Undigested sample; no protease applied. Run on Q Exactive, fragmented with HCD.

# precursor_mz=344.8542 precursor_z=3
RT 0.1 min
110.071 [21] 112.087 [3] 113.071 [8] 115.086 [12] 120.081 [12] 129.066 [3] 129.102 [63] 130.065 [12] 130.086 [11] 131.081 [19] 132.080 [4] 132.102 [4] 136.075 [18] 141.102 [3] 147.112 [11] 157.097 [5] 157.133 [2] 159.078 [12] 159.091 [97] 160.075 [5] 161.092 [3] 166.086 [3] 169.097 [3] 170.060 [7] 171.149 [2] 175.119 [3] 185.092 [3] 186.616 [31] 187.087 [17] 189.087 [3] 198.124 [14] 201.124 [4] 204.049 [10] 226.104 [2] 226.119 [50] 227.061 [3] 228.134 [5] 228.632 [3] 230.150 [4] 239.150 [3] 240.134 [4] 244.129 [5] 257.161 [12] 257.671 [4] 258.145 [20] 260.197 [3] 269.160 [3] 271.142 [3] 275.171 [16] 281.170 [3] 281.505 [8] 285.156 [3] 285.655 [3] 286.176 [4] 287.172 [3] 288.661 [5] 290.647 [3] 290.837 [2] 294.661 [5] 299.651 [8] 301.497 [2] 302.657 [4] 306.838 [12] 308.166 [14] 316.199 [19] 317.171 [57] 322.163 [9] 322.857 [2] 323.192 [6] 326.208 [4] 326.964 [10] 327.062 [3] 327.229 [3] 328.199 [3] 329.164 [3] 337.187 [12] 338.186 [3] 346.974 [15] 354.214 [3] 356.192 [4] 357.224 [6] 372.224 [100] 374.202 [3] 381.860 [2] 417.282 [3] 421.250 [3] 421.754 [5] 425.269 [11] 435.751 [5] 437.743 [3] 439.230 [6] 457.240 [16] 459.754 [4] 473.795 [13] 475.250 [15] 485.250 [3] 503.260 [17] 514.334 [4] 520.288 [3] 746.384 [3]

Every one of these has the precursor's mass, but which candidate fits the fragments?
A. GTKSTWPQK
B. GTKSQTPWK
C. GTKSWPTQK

Option A.

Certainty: near certain, 99%
Ions assigned:
m/z 129.102: y1-H2O
m/z 130.086: y1-NH3
m/z 131.081: a2
m/z 147.112: y1
m/z 159.078: b2
m/z 159.091: W immonium
m/z 186.616: y3++
m/z 257.161: y2-H2O
m/z 258.145: y2-NH3
m/z 269.160: b3-H2O
m/z 271.142: y4-NH3++
m/z 275.171: y2
m/z 287.172: b3
m/z 322.163: b6-H2O++
m/z 354.214: y3-H2O
m/z 356.192: b4-H2O
m/z 372.224: y3
m/z 374.202: b4
m/z 437.743: y7++
m/z 457.240: b5-H2O
m/z 475.250: b5
m/z 503.260: int(KSTW)
m/z 746.384: y6